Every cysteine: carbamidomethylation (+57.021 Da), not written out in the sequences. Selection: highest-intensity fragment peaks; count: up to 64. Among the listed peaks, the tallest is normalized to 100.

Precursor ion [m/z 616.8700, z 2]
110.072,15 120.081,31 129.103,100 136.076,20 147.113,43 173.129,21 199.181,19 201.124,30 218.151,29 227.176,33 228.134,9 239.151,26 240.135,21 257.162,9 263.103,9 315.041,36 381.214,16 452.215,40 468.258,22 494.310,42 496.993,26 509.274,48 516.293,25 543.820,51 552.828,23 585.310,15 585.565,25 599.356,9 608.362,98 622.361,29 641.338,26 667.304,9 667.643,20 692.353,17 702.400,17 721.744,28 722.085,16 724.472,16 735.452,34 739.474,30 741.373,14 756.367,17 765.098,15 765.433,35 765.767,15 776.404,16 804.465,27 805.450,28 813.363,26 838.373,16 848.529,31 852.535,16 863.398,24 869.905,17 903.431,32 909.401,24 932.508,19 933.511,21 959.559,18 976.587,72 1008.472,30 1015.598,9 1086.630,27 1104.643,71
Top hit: KQQLLIGAYAK
Conf.: high
Modified residues: none
Precursor mass error: -2.8 ppm
Explained intensity: 51%
Cleavages seen: 9 of 10
Protein match: T-complex protein 1 subunit eta (CCT7, Q99832)
Residues: 430-440
Ions assigned: 129.103: y1-18 | 136.076: imm. Y | 147.113: y1 | 199.181: LL-28 internal | 201.124: y2-17 | 218.151: y2 | 227.176: LL internal | 239.151: b2-18 | 240.135: b2-17 | 257.162: b2 | 381.214: y3 | 509.274: y5 | 543.820: b10(2+) | 552.828: y10(2+) | 608.362: prec-17(2+) | 622.361: y6 | 724.472: b6 | 735.452: y7 | 848.529: y8 | 852.535: b8 | 959.559: y9-17 | 976.587: y9 | 1015.598: b9 | 1086.630: b10 | 1104.643: y10

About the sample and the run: Sample species: Homo sapiens. Note that fragmentation was by HCD.